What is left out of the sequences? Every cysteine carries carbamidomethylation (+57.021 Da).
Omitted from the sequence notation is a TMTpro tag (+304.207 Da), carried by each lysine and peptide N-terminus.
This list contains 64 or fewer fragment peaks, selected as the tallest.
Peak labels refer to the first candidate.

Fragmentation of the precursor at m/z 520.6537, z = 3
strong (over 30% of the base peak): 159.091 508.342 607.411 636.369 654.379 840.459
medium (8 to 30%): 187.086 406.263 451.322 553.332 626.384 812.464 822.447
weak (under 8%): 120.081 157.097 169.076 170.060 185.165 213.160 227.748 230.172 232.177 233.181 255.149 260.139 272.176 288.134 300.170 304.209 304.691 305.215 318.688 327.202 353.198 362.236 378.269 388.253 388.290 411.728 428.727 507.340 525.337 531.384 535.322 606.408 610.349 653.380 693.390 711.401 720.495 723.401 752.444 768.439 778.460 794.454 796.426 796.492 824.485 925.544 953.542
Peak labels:
y1: 451.322
y2: 508.342
y3: 607.411
y3++: 304.209
y4: 720.495
b1: 406.263
b2: 553.332
b3: 654.379
b4: 840.459
b5: 953.542
b2-H2O: 535.322
b3-H2O: 636.369
b4-H2O: 822.447
a1: 378.269
a2: 525.337
a3: 626.384
a4: 812.464
a5: 925.544
internal VG: 157.097
internal LV-CO: 185.165
internal LV: 213.160
internal TW-CO: 260.139
internal WL-CO: 272.176
internal TW: 288.134
internal WL: 300.170
imm F: 120.081
imm W: 159.091
intact tag: 305.215
Assignment: TFTWLVGK
Chance of being right: 99%
Modified residues: only the fixed ones | Chemical formula: C63[13C]14H120N12[15N]4O17 | Calculated mass: 1558.9368 Da | Intensity explained: 85% | Bonds covered: 7 of 7 | Protein: Unconventional myosin-Ic (MYO1C, O00159) | Location: 389-396

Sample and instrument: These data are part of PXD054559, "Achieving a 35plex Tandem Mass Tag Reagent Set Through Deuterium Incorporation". Sample organism: Homo sapiens. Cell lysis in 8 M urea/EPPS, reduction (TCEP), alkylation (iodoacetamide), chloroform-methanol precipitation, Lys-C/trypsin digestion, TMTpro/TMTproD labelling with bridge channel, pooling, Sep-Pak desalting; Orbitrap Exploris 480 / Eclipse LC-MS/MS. Recorded for this sample: material: cells. The digest was prepared with trypsin. Method used for fragmentation: HCD.